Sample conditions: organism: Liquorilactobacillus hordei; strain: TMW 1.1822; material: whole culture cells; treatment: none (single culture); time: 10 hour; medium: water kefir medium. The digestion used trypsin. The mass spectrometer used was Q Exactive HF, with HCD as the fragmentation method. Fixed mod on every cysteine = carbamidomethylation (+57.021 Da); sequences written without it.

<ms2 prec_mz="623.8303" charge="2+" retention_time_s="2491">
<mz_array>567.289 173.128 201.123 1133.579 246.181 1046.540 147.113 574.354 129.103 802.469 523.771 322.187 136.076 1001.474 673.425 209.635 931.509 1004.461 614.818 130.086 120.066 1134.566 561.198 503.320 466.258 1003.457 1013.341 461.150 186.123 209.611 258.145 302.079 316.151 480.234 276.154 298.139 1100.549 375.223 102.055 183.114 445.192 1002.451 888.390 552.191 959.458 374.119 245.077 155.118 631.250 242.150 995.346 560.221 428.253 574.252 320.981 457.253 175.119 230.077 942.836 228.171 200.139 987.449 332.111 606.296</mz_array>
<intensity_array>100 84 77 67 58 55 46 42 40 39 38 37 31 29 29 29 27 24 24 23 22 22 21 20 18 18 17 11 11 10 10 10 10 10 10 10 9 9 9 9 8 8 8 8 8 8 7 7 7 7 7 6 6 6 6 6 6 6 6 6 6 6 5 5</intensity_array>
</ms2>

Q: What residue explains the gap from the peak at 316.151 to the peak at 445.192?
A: The interval measures 129.041 and matches glutamate (E), residue mass 129.043.

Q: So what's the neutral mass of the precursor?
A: Taking the proton mass 1.00728 off the m/z and then multiplying by 2 gives 1245.646 Da.

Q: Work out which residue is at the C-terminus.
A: K = lysine.

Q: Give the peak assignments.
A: 147.113 [y1 +K], 246.181 [y2 +V], 375.223 [y3 +E], 503.320 [y4 +K], 574.354 [y5 +A], 673.425 [y6 +V], 802.469 [y7 +E], 931.509 [y8 +E], 466.258 [y8(2+)], 1046.540 [y9 +D], 523.771 [y9(2+)], 1133.579 [y10 +S], 567.289 [y10(2+)], 201.123 [b2 +IS], 316.151 [b3 +D], 445.192 [b4 +E], 1001.474 [b9], 1100.549 [b10 +V], 129.103 [y1-H2O], 130.086 [y1-NH3], 228.171 [y2-H2O], 457.253 [y8-H2O(2+)], 183.114 [b2-H2O], 298.139 [b3-H2O], 173.128 [a2], 614.818 [p-H2O(2+)], 200.139 [AK internal], 245.077 [DE internal], 258.145 [KE internal], 332.111 [SDE internal], 374.119 [DEE internal], 428.253 [EVAK internal], 461.150 [SDEE internal], 102.055 [imm. E]

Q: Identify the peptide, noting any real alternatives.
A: ISDEEVAKEVK, 99%

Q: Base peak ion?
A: That peak, m/z 567.289, is y10(2+): the last 10 residues (SDEEVAKEVK), charge 2+.